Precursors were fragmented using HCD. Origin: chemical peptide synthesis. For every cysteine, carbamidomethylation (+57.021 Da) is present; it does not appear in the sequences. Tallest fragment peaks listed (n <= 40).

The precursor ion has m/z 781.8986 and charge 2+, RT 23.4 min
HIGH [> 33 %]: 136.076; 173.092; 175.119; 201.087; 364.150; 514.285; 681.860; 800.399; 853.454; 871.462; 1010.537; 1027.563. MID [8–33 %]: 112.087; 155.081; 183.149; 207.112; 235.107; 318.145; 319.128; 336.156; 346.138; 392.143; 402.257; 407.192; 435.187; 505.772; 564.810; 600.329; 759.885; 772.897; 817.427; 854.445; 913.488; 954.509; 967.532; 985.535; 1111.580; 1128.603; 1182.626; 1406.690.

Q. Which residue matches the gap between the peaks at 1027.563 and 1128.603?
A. The residue matching the gap of 101.040 is threonine (T), residue mass 101.048.

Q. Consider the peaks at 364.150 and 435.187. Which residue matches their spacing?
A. A difference of 71.037 is observed; it matches alanine (A), residue mass 71.037.

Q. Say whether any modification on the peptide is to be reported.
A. None.

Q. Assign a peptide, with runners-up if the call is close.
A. {"AEYATPLGTQEARR": "firm"}

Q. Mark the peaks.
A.
y1: 175.119
y3: 402.257
y7: 817.427
y9: 1027.563
y9²⁺: 514.285
y10: 1128.603
y10²⁺: 564.810
y11²⁺: 600.329
y12²⁺: 681.860
b2: 201.087
b3: 364.150
b4: 435.187
y7-NH3: 800.399
y8-NH3: 913.488
y9-NH3: 1010.537
y9-NH3²⁺: 505.772
y10-NH3: 1111.580
y11-NH3: 1182.626
b3-H2O: 346.138
a2: 173.092
a3: 336.156
a4: 407.192
precursor-H2O²⁺: 772.897
internal-YA-CO: 207.112
internal-YA: 235.107
imm(R-NH3): 112.087
imm(Y): 136.076

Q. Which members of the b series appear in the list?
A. b2, b3 and b4.

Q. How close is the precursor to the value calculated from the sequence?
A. By calculation the m/z is 781.8997, which means an error of -1.4 ppm.

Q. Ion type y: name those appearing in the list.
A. y1, y3, y7, y9, y10, y11 and y12.